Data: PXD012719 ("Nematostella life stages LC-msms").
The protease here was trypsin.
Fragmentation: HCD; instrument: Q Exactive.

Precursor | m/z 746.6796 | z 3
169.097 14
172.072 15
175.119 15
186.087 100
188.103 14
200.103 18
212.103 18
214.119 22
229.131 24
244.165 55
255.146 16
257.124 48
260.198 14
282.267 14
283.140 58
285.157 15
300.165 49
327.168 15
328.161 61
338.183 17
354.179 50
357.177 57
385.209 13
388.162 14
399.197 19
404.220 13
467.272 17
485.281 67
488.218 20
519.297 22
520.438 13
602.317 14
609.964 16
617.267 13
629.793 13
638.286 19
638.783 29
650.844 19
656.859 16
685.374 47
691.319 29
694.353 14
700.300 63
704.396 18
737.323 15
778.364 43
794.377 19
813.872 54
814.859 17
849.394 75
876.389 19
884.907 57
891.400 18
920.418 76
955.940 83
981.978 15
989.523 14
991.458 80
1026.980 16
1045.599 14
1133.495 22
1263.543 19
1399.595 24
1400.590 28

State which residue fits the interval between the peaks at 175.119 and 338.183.
Gap of 163.064 observed, consistent with residue mass 163.063 for tyrosine (Y).

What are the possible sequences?
GGAAAAAAAAGVHENQAEHSEYR 99%

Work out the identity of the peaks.
y1: 175.119
b3: 186.087
int QA: 200.103
int AAA: 214.119
a4: 229.131
b4: 257.124
int AAAA: 285.157
a5: 300.165
b5: 328.161
y2: 338.183
b6: 399.197
y5: 691.319
y11²⁺: 700.300
y14²⁺: 813.872
y15²⁺: 849.394
y16-NH3²⁺: 876.389
y16²⁺: 884.907
y7: 891.400
y17²⁺: 920.418
y18²⁺: 955.940
y19²⁺: 991.458
y20²⁺: 1026.980
y9: 1133.495
y11: 1399.595
y11 iso1: 1400.590

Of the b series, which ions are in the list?
b3, b4, b5 and b6.

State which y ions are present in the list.
y1, y2, y5, y7, y9, y11, y14, y15, y16, y17, y18, y19 and y20.